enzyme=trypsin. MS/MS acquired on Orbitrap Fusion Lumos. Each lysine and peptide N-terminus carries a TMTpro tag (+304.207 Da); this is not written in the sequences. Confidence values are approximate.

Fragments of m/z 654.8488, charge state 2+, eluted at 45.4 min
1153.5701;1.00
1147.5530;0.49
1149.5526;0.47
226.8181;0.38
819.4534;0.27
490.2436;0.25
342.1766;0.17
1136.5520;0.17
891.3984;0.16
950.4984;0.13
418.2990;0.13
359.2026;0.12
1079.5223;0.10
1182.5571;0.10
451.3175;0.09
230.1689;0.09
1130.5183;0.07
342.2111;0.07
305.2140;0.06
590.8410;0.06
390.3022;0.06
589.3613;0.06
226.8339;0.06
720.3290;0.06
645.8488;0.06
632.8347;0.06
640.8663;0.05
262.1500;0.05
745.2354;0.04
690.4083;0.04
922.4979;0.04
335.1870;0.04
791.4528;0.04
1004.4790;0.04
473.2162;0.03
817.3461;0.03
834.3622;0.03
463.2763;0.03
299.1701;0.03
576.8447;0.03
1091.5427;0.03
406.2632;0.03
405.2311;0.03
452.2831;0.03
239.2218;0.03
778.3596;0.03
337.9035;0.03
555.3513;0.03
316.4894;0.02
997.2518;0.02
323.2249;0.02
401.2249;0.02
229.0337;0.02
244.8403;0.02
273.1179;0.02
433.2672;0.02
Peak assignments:
262.1500,y2
359.2026,y3
490.2436,y4
720.3290,y6
891.3984,y8
418.2990,b1
589.3613,b3
690.4083,b4
819.4534,b5
950.4984,b6
342.1766,y3-NH3
473.2162,y4-NH3
817.3461,y7-NH3
390.3022,a1
791.4528,a5
922.4979,a6
645.8488,p-H2O^2
273.1179,internal-GNT
305.2140,tag ion
Proposed sequence: IGNTEMPSR
Conf.: 99%
Other contenders: n/a
Theoretical neutral mass: 1307.6828 Da | Error: +0.2 ppm | Matched intensity: 31% | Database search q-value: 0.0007 | Residues whose order the peaks leave open: G2-N3, S8-R9